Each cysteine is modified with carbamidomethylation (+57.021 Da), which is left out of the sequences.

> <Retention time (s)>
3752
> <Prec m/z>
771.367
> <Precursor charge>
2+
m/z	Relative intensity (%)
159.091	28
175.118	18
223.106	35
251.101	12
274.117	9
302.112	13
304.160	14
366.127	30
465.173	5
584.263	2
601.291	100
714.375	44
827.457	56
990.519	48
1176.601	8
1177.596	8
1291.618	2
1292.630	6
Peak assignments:
m/z 175.118: y1 +R
m/z 304.160: y2 +E
m/z 601.291: y5 +PAE
m/z 714.375: y6 +L
m/z 827.457: y7 +L
m/z 990.519: y8 +Y
m/z 1176.601: y9 +W
m/z 1291.618: y10 +D
m/z 251.101: b2 +SY
m/z 366.127: b3 +D
m/z 584.263: y5-NH3
m/z 223.106: a2
m/z 274.117: int. DW-CO
m/z 302.112: int. DW
m/z 465.173: int. YDW
m/z 159.091: immonium W
m/z 1177.596: y9 isotope
Rank 1: SYDWYLLPAEER
Est. probability: 0.99
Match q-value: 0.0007
Precursor neutral mass: 1540.719 Da

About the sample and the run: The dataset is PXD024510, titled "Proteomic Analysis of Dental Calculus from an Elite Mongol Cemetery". Recorded for this sample: organism: Homo sapiens; material: dental calculus (archaeological); extract: SP3 protein extraction, trypsin digest. The peptides come from proteins digested with trypsin. Instrument = Q Exactive.